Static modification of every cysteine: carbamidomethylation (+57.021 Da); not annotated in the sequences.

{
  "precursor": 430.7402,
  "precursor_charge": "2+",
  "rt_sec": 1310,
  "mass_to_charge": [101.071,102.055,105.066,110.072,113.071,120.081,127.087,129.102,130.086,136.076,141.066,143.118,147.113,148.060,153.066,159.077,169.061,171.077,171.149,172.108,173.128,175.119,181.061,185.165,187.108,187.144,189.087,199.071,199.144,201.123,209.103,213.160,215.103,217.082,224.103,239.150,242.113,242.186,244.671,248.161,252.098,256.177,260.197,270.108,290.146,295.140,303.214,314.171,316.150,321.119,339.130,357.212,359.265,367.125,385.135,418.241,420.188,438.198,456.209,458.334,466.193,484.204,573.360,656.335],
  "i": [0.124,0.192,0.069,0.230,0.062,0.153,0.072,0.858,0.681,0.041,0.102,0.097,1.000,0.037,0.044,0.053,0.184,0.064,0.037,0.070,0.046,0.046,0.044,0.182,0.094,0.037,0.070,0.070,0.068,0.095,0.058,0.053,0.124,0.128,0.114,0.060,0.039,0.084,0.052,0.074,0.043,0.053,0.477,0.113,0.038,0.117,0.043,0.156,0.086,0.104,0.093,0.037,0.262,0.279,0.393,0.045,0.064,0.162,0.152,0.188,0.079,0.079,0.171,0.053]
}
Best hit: EGTDVVIK
Confidence: confident
Other candidates: none
Precursor mass error: +0.9 ppm | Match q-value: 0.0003 | Protein: Isoleucine--tRNA ligase, mitochondrial (Iars2, Q8BIJ6) | Taxon: Mus musculus | Measured neutral mass: 859.466 Da
Ion assignments:
mz,ion
102.055,a1+
129.102,y1-H2O+
130.086,y1-NH3+
147.113,y1+
159.077,a2+
169.061,b2-H2O+
171.149,internal-VV-CO
185.165,internal-VI-CO
187.108,internal-DV-CO
189.087,internal-TD-CO
199.071,internal-TD-H2O
199.144,internal-VV
213.160,internal-VI
215.103,internal-DV
217.082,internal-TD
242.186,y2-H2O+
260.197,y2+
270.108,b3-H2O+
314.171,internal-DVV
316.150,internal-TDV
357.212,y7-H2O++
359.265,y3+
385.135,b4-H2O+
458.334,y4+
484.204,b5-H2O+
573.360,y5+

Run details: This one is from Mus musculus. Sample details: fraction: SAX fraction pH 11. Proteins were cut into peptides with trypsin. MS2 fragmentation method: HCD.